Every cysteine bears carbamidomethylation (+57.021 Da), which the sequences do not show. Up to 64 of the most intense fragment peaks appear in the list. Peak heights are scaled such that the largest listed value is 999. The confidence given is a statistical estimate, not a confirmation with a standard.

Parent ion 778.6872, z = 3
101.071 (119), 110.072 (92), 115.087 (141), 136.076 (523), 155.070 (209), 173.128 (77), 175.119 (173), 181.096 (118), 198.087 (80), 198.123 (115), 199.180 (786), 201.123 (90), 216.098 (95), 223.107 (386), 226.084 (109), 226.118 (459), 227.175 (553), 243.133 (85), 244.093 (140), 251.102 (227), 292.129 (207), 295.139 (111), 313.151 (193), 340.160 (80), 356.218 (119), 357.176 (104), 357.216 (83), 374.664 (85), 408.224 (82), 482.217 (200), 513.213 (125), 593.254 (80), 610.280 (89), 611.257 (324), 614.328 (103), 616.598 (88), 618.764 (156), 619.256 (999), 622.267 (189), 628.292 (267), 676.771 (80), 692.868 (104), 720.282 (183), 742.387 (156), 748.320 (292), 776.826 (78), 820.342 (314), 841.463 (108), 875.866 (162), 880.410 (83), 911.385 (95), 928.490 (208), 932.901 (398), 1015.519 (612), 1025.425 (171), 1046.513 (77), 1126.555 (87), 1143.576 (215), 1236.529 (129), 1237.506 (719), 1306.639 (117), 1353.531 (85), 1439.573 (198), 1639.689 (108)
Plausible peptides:
1. ILENPQSLSDPN[+0.9840]NYHEFCR	very strong, 98%
Modified residues: deamidation on N12
Formula: C100H148N28O35S
Calculated mass: 2333.0383 Da
Precursor error: +0.6 ppm
Bonds covered: 14 of 18
Species: Homo sapiens
Residues the ladder does not order: P5-Q6, P11-N12, F17-C18
Peak annotations:
101.071 119 imm. Q
110.072 92 imm. H
115.087 141 unassigned
136.076 523 imm. Y
155.070 209 unassigned
173.128 77 internal SL-CO
175.119 173 y1
181.096 118 unassigned
198.087 80 internal QS-H2O
198.123 115 internal PQ-CO
199.180 786 a2
201.123 90 internal SL
216.098 95 internal QS
223.107 386 unassigned
226.084 109 internal EN-H2O
226.118 459 internal PQ
227.175 553 b2
243.133 85 internal LE
244.093 140 internal EN
251.102 227 unassigned
292.129 207 unassigned
295.139 111 internal PQS-H2O
313.151 193 internal PQS
340.160 80 internal NPQ
356.218 119 b3
357.176 104 internal LEN
357.216 83 unassigned
374.664 85 y5^2+
408.224 82 unassigned
482.217 200 y3
513.213 125 y7^2+
593.254 80 y4-H2O
610.280 89 unassigned
611.257 324 y4
614.328 103 unassigned
616.598 88 unassigned
618.764 156 unassigned
619.256 999 y9^2+
622.267 189 unassigned
628.292 267 internal PQSLSD
676.771 80 y10^2+
692.868 104 unassigned
720.282 183 y11^2+
742.387 156 unassigned
748.320 292 y5
776.826 78 y12^2+
820.342 314 y13^2+
841.463 108 unassigned
875.866 162 y14-NH3^2+
880.410 83 unassigned
911.385 95 y6
928.490 208 unassigned
932.901 398 y15^2+
1015.519 612 unassigned
1025.425 171 y7
1046.513 77 unassigned
1126.555 87 unassigned
1143.576 215 unassigned
1236.529 129 unassigned
1237.506 719 y9
1306.639 117 unassigned
1353.531 85 unassigned
1439.573 198 y11
1639.689 108 y13

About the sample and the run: Organism of origin: Homo sapiens. Experimental condition: material: ejaculated spermatozoa. Proteins were subjected to digestion with trypsin. Spectra were acquired by HCD fragmentation.